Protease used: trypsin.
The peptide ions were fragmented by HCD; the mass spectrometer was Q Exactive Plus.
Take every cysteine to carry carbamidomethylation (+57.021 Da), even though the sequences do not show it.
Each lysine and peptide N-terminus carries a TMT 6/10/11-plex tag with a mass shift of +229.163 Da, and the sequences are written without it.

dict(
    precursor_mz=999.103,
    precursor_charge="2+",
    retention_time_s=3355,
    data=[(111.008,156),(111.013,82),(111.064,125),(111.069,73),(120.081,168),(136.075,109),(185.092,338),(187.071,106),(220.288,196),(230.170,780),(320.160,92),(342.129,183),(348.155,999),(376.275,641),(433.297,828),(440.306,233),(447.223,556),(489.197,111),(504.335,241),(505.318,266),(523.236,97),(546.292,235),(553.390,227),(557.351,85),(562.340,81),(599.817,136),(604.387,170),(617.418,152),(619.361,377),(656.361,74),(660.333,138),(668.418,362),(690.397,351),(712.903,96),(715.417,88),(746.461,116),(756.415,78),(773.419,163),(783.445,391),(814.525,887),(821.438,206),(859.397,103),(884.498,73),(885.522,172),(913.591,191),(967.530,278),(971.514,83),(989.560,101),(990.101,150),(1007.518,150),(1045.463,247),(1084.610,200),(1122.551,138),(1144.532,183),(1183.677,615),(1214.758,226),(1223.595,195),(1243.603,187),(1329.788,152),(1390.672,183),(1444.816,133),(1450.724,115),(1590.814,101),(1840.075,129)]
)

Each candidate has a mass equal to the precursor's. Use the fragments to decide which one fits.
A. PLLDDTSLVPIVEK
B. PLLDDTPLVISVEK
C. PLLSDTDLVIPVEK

A, PLLDDTSLVPIVEK. Per candidate, the matched b and y ions number 15 for A, 12 for B and 11 for C.

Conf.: very strong
Peak assignments: 230.170 -> whole tag | 376.275 -> y1 | 440.306 -> b2 | 505.318 -> y2 | 553.390 -> b3 | 604.387 -> y3 | 668.418 -> b4 | 783.445 -> b5 | 814.525 -> y5 | 884.498 -> b6 | 913.591 -> y6 | 990.101 -> p-H2O^2+ | 1084.610 -> b8 | 1183.677 -> b9 | 1214.758 -> y9 | 1329.788 -> y10 | 1444.816 -> y11